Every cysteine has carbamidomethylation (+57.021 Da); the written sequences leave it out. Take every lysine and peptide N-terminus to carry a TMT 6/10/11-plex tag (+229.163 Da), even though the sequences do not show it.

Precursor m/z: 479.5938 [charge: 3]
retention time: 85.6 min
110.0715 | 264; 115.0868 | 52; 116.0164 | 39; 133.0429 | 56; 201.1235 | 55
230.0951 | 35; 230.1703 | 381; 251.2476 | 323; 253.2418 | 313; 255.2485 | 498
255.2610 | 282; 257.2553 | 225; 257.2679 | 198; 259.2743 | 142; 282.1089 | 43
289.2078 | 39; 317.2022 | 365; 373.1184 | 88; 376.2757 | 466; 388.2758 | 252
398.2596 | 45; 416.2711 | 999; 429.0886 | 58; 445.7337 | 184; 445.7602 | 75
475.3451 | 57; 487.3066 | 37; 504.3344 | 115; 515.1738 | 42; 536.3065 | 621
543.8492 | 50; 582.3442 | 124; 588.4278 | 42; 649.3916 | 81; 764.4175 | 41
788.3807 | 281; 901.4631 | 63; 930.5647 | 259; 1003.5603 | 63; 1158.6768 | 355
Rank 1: SVPCDLCK (very strong)
Modified residues: only the fixed ones; Chemical formula: C55[13C]8H107N13[15N]2O18S2; Calculated monoisotopic mass: 1435.7569 Da; Error: +1.9 ppm; Matched intensity: 49%; Cleavages seen: 6 of 7; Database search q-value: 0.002; Species: Cyprinodon variegatus; Residues the ladder does not order: P3-C4
Matched peaks:
133.04: immonium C(cam)
230.17: whole tag
289.21: a1
317.20: b1
373.12: int PCD
376.28: y1
388.28: a2
398.26: b2-H2O
416.27: b2
536.31: y2
649.39: y3
764.42: y4
788.38: b5
901.46: b6

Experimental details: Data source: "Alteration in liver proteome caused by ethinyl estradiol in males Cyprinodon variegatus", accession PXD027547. Species: Cyprinodon variegatus. Experimental condition: run type: fraction series; material: liver; sex: male; TMT mix: 5 ethinyl estradiol 100 ng/L pools and 5 solvent control (DMSO) pools; time: 7 days exposure. The proteins were cleaved with trypsin. Instrument of acquisition: LTQ Orbitrap Elite.